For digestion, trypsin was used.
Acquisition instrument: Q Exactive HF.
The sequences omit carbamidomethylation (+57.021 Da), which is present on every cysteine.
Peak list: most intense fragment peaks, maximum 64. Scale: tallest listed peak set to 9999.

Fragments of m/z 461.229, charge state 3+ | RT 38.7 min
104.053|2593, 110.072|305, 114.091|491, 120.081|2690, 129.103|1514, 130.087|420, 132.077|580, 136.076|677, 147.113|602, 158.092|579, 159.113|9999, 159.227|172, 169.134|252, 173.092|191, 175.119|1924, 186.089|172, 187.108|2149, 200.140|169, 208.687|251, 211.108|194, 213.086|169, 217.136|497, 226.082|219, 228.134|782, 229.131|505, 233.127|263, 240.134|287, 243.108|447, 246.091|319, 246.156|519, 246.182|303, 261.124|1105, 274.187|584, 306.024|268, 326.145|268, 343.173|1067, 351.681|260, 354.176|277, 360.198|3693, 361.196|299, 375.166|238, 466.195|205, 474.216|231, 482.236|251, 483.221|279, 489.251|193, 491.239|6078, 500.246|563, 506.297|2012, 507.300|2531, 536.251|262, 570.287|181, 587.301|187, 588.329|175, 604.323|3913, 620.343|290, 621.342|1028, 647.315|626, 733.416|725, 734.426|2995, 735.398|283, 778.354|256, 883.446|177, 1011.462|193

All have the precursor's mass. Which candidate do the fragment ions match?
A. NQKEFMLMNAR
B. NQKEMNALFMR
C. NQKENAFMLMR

A
Matched b and y fragment ions: 10 for A, 5 for B and 6 for C.

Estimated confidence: very high, 99%
Marked peaks: {"imm. M": 104.053, "imm. F": 120.081, "y1-NH3": 158.092, "y1": 175.119, "internal-NA": 186.089, "b2-NH3": 226.082, "y2-NH3": 229.131, "b2": 243.108, "internal-MN": 246.091, "y2": 246.156, "y3-NH3": 343.173, "b3-NH3": 354.176, "y3": 360.198, "y4-NH3": 474.216, "b4-H2O": 482.236, "b4-NH3": 483.221, "y4": 491.239, "b4": 500.246, "internal-KEFM": 536.251, "y9 2+": 570.287, "y5-NH3": 587.301, "y5": 604.323, "b5": 647.315, "b6": 778.354}